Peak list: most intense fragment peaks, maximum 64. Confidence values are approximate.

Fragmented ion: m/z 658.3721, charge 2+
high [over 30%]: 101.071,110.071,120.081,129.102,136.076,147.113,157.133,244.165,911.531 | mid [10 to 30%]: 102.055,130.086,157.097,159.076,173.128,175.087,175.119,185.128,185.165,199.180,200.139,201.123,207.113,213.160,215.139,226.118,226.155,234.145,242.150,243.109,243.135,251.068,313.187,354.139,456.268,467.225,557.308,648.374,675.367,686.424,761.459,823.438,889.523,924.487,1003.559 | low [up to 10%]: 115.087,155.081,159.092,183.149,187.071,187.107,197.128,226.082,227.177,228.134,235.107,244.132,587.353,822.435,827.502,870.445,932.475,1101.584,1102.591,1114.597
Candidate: ALQNGALGSFIPK
Chance of being right: 99%
Also possible: -
PTMs: none | Formula: C60H98N16O17 | Mass error: +0.0 ppm | Matched intensity: 50% | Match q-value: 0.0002 | Measured neutral mass: 1314.730 Da | Order not fixed by the main ion series: A1-L2, G5-A6, G8-I11
Ions assigned:
244.165,y(2)
120.081,immonium F
129.102,y(1)-H2O
101.071,immonium Q
157.133,a(2)
147.113,y(1)
185.128,b(2)
648.374,y(6)
1003.559,y(10)
761.459,y(7)
226.155,y(2)-H2O
557.308,y(11)-H2O 2+
130.086,y(1)-NH3
889.523,y(9)
243.109,internal NGA
242.150,internal GAL
467.225,b(5)-NH3
313.187,b(3)
1114.597,y(11)-NH3

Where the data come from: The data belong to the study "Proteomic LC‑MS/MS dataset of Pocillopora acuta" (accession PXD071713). Sample: Pocillopora acuta. Pools of 10 larvae extracted with TFA and neutralised with Tris, reduced (TCEP), alkylated (chloroacetamide), trypsin-digested and C18-desalted. NanoLC on CSH C18 with a 45 min gradient, Q Exactive HF, positive ESI, Top20 DDA. Experimental condition: material: whole larvae (pool of 10); time: stage 4 settler. Protease: trypsin. These are HCD spectra acquired on Q Exactive HF.